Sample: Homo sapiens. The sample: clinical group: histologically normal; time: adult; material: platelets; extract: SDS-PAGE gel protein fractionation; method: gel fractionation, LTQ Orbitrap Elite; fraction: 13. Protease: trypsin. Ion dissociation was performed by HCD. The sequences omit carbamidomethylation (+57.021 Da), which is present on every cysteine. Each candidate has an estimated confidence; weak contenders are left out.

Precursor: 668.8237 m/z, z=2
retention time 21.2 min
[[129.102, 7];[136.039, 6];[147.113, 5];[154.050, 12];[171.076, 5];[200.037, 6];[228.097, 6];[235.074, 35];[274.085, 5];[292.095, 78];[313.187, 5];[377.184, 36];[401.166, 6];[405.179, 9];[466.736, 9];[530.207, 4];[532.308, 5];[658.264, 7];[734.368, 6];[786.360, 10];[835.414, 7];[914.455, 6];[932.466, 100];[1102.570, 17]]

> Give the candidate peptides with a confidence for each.
SM[+15.9949]GLPTSDEQKK (99%)

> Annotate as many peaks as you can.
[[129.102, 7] y1-18;[136.039, 6] unassigned;[147.113, 5] y1;[154.050, 12] unassigned;[171.076, 5] b2-64;[200.037, 6] unassigned;[228.097, 6] b3-64;[235.074, 35] b2;[274.085, 5] b3-18;[292.095, 78] b3;[313.187, 5] unassigned;[377.184, 36] a4;[401.166, 6] int. PTSD;[405.179, 9] b4;[466.736, 9] y8^2+;[530.207, 4] int. PTSDE;[532.308, 5] y4;[658.264, 7] int. PTSDEQ;[734.368, 6] y6;[786.360, 10] unassigned;[835.414, 7] y7;[914.455, 6] y8-18;[932.466, 100] y8;[1102.570, 17] y10]

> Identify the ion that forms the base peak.
That peak, m/z 932.466, is y8: the last 8 residues (PTSDEQKK), charge 1+.

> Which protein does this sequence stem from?
Nuclear migration protein nudC (NUDC, Q9Y266), residues 298 to 309.

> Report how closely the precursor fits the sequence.
Referenced to the computed m/z of 668.8243, the error is -0.9 ppm.

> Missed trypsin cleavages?
1 skipped, after K11.